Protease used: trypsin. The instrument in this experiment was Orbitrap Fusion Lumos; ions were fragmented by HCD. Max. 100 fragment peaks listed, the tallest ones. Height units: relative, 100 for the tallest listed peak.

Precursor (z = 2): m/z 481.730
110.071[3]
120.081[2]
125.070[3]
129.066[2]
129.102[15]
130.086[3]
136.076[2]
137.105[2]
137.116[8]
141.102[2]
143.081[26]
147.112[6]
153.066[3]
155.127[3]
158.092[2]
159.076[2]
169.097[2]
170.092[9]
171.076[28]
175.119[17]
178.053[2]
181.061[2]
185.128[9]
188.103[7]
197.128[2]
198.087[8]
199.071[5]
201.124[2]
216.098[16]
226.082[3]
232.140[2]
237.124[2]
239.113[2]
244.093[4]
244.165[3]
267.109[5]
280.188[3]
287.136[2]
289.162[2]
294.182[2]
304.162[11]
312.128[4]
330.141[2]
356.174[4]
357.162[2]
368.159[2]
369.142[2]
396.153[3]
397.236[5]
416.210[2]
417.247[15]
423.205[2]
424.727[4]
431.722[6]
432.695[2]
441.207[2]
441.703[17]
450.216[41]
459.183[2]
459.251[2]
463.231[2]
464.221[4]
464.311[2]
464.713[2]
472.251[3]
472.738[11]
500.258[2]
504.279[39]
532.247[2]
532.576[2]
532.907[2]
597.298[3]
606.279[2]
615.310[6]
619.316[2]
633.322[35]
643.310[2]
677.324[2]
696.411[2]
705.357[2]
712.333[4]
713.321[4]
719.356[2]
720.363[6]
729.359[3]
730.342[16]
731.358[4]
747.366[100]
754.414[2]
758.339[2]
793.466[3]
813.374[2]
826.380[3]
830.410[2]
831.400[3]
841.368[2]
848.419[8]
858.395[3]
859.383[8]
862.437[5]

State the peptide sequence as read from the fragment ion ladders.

The precursor sits at m/z 481.730 with charge 2+, so the neutral mass is 961.445 Da.

Reading the y ions from the C-terminus, with water plus a proton (19.018) as the start:
y1 175.119: +156.101 = R
y2 304.162: +129.043 = E
y3 417.247: +113.085 = L/I
y4 504.279: +87.032 = S
y5 633.322: +129.043 = E
y6 747.366: +114.044 = N
y7 848.419: +101.053 = T
Subtract the last y ion from the whole peptide (MH+): 114.03 = G with the terminal +57.02

The b series goes from the N-terminus, and its starting value is a proton (1.007):
b2 216.098: +215.091 = possibly N + T, or Q + S (order not shown)
b3 330.141: +114.043 = N
b4 459.183: +129.042 = E

Peptide: (cam)-GTNESLER | calculated mass: 961.446 Da. Caveat: nothing in these steps tells L from I.

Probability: 85%
Labelled peaks: y_1-NH3 (158.092) | y_1 (175.119) | a_2 (188.103) | b_2-H2O (198.087) | internal-SL (201.124) | b_2 (216.098) | internal-NE-H2O (226.082) | internal-NE (244.093) | y_2-NH3 (287.136) | y_2 (304.162) | b_3-H2O (312.128) | b_3 (330.141) | y_3 (417.247) | b_4 (459.183) | y_4 (504.279) | y_5-H2O (615.310) | y_5 (633.322) | y_6-H2O (729.359) | y_6-NH3 (730.342) | y_6 (747.366) | y_7-H2O (830.410) | y_7 (848.419)